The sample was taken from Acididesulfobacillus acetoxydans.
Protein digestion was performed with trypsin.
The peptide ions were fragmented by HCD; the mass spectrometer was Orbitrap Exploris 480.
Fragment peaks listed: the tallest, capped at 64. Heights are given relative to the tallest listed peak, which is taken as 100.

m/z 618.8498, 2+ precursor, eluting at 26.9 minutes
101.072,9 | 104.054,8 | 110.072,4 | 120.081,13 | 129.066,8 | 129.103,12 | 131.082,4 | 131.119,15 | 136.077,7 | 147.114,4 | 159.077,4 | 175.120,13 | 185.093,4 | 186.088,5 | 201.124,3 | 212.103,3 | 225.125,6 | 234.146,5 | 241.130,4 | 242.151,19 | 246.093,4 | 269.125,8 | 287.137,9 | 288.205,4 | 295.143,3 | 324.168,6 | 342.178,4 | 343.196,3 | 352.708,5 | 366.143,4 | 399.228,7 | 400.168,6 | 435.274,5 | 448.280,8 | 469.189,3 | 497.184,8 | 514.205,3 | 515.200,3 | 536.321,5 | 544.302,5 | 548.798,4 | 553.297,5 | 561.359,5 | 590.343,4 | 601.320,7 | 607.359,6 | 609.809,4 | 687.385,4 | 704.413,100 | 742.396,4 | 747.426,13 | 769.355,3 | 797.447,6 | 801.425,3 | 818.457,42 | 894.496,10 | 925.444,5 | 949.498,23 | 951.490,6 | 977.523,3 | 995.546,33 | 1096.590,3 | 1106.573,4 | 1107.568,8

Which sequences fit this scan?
LQTFGEITLSK
Estimated probability: 0.99

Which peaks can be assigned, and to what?
imm(Q) at 101.07; imm(F) at 120.08; y1-H2O at 129.10; y1 at 147.11; b2-NH3 at 225.13; y2 at 234.15; b2 at 242.15; b3 at 343.20; y4 at 448.28; y10-H2O 2+ at 553.30; y5 at 561.36; y7 at 747.43; y8 at 894.50; y9-H2O at 977.52; y9 at 995.55; y10-NH3 at 1106.57
Probable co-eluting peptide: GAGTMNPATFLR, charge 2, m/z 618.32; its peaks: b2 at 129.07; y1 at 175.12; b3 at 186.09; b4 at 287.14; y2 at 288.21; y3 at 435.27; y4 at 536.32; y5 at 607.36; y6 at 704.41; y7 at 818.46; y8 at 949.50; y10 at 1107.57